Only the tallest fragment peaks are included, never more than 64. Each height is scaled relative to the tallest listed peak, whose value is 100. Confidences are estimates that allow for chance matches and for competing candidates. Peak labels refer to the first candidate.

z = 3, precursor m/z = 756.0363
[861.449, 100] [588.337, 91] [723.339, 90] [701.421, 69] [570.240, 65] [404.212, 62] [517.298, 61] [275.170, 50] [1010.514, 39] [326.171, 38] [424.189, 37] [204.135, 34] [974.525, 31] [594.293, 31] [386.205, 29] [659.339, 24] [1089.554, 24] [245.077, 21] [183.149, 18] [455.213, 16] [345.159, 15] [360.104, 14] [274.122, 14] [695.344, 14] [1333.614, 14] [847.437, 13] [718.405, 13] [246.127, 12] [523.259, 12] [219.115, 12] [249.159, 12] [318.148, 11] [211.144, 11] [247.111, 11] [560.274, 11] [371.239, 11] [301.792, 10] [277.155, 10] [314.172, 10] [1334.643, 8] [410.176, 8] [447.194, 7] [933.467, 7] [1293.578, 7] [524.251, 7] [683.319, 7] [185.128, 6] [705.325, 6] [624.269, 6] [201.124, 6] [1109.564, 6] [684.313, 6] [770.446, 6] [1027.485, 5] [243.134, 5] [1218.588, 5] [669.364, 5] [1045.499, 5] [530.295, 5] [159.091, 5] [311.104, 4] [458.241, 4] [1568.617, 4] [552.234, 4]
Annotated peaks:
* 183.149 = internal PL-CO
* 185.128 = internal LA
* 204.135 = y2
* 211.144 = internal PL
* 219.115 = internal M[+15.9949]V-CO
* 243.134 = internal IE
* 245.077 = internal DE
* 246.127 = internal LC[+57.0215]-CO
* 247.111 = internal M[+15.9949]V
* 249.159 = a2
* 274.122 = internal LC[+57.0215]
* 275.170 = y3
* 277.155 = b2
* 311.104 = internal YM[+15.9949]
* 314.172 = internal AIE
* 318.148 = internal M[+15.9949]VA
* 326.171 = internal PLD
* 345.159 = internal C[+57.0215]LA
* 360.104 = internal DED
* 386.205 = y4-H2O
* 404.212 = y4
* 410.176 = internal YM[+15.9949]V
* 424.189 = b3
* 455.213 = internal EPLD
* 458.241 = internal LC[+57.0215]LA
* 517.298 = y5
* 523.259 = b4
* 530.295 = b5-CH4SO
* 570.240 = internal PLDED
* 588.337 = y6
* 594.293 = b5
* 659.339 = b6-CH4SO
* 683.319 = internal PLDEDL
* 695.344 = a6
* 701.421 = y7
* 705.325 = b6-H2O
* 723.339 = b6
* 861.449 = y8
* 933.467 = b8
* 974.525 = y9
* 1089.554 = y10
* 1218.588 = y11
* 1333.614 = y12
First choice: LYM[+15.9949]VAEPLDEDLC[+57.0215]LAIEAGK
Probability correct: 0.99
Runners-up: none
Chemical formula: C99H160N22O34S2; Precursor mass error: -1.7 ppm; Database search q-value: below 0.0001; From protein: Elongation factor 2 (SMACR_00852, A0A8S9A7J5); Residues: 587-606; Species: Sordaria macrospora; Measured neutral mass: 2265.087 Da

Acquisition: The material is from Sordaria macrospora. Sample details: strain: R19027 (wild type); genotype: wild type; genome: PRJNA391581; material: mycelium; time: 7 days; medium: BMM liquid medium; method: trypsin digestion, pH 8. The proteins had been digested by trypsin.